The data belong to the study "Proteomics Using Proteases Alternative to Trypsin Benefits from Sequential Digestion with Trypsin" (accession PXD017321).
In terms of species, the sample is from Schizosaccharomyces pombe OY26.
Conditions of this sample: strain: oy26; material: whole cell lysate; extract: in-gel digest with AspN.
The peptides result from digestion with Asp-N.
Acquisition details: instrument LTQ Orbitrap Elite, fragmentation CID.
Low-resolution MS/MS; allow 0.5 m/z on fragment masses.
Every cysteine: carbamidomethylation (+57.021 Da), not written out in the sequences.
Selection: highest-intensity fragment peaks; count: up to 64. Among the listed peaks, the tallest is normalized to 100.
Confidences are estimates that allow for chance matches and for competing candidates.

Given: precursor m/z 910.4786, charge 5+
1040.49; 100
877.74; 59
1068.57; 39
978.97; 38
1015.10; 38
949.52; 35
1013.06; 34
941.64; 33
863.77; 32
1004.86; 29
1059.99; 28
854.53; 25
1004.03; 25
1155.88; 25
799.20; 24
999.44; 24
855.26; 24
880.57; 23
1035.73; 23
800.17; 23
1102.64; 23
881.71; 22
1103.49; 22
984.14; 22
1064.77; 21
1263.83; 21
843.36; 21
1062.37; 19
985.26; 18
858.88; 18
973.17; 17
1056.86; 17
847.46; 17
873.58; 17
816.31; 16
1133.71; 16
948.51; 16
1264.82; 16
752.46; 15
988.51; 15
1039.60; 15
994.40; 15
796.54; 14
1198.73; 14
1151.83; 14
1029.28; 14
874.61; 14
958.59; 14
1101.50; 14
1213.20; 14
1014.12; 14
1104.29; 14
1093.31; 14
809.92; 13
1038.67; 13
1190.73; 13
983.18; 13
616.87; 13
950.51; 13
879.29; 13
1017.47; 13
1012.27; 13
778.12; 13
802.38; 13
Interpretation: DYITKMPEHQKNIYFITGESKQAVENSPFLEIFRAKKF at M+1
Est. probability: 85%
Mods: none
Calculated monoisotopic mass: 4546.3359 Da
Explained intensity: 14%
Cleavages seen: 8 of 37
Protein's organism: Schizosaccharomyces pombe
Peak labels: 796.54 [y6]; 1038.67 [y8]; 1151.83 [y9]; 863.77 [y14^2]; 1213.20 [y21^2]; 1263.83 [y22^2]; 752.46 [b6]; 1198.73 [b20^2]; 941.64 [b24^3]; 1133.71 [y9-18]